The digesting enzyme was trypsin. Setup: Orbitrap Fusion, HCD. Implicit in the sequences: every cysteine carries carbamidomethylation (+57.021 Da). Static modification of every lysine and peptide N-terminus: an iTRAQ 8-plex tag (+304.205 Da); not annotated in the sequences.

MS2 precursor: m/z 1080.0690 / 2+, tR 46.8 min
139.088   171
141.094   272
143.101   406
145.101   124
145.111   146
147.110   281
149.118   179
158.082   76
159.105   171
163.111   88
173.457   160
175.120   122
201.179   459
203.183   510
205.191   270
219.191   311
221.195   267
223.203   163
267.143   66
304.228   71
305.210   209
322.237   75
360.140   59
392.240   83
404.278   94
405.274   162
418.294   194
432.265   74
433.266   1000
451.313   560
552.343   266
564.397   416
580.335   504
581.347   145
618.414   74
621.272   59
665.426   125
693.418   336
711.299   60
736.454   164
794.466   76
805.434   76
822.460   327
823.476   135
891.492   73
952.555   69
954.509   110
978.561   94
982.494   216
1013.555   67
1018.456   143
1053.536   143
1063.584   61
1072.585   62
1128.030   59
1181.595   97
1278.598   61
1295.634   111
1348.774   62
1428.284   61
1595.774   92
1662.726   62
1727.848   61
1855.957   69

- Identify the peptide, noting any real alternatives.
  QFLECAQNQGDLK
Conf.: very high

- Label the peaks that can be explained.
  m/z 305.210: whole tag
m/z 405.274: a_1
m/z 433.266: b_1
m/z 451.313: y_1
m/z 552.343: a_2
m/z 564.397: y_2
m/z 580.335: b_2
m/z 665.426: a_3
m/z 693.418: b_3
m/z 736.454: y_4
m/z 794.466: a_4
m/z 805.434: b_4-NH3
m/z 822.460: b_4
m/z 978.561: y_6
m/z 982.494: b_5
m/z 1053.536: b_6
m/z 1181.595: b_7
m/z 1278.598: b_8-NH3
m/z 1295.634: b_8
m/z 1595.774: b_11

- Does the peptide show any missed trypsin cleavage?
  There are none.

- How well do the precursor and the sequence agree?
  -3.1 ppm, based on a calculated m/z of 1080.0724.

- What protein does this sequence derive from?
  Coiled-coil-helix-coiled-coil-helix domain containing 2 (CHCHD2, A0A4X1SZD7), residues 122 to 134; it is shared, with other genes numbering 5.